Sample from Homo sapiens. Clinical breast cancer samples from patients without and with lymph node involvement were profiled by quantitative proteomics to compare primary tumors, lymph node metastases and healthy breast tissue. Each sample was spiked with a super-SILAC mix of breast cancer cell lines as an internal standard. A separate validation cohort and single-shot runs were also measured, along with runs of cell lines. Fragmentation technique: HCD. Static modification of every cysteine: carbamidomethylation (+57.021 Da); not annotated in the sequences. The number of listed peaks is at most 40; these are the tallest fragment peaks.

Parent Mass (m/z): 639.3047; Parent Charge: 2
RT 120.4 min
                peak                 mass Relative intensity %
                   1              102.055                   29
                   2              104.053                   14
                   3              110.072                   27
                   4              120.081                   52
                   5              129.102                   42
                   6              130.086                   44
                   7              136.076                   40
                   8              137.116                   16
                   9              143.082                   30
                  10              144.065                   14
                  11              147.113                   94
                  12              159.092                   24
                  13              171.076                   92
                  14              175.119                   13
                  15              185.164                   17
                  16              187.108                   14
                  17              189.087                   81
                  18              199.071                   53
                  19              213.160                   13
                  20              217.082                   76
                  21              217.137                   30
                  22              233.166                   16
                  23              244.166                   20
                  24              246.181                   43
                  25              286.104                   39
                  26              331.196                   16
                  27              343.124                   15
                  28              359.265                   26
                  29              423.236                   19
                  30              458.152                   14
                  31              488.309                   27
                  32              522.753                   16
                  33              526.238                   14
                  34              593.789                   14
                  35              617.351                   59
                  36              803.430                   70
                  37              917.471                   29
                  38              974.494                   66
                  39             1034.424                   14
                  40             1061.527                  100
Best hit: N[Deamidated]TSGNWEELVK
Confidence: confident
Chemical formula: C55H84N14O21
Precursor error: +1.0 ppm
Intensity explained: 68%
Cleavages seen: 9 of 10
Species: Homo sapiens
Measured neutral mass: 1276.595 Da
Peak annotations: 102.055 [Imm-E]; 129.102 [y1-H2O]; 130.086 [y1-NH3]; 147.113 [y1]; 159.092 [Imm-W]; 185.164 [internal-LV-CO]; 189.087 [a2]; 199.071 [b2-H2O]; 213.160 [internal-LV]; 217.082 [b2]; 246.181 [y2]; 286.104 [b3-H2O]; 343.124 [b4-H2O]; 359.265 [y3]; 458.152 [b5-NH3]; 488.309 [y4]; 522.753 [y9-NH3++]; 617.351 [y5]; 803.430 [y6]; 917.471 [y7]; 974.494 [y8]; 1061.527 [y9]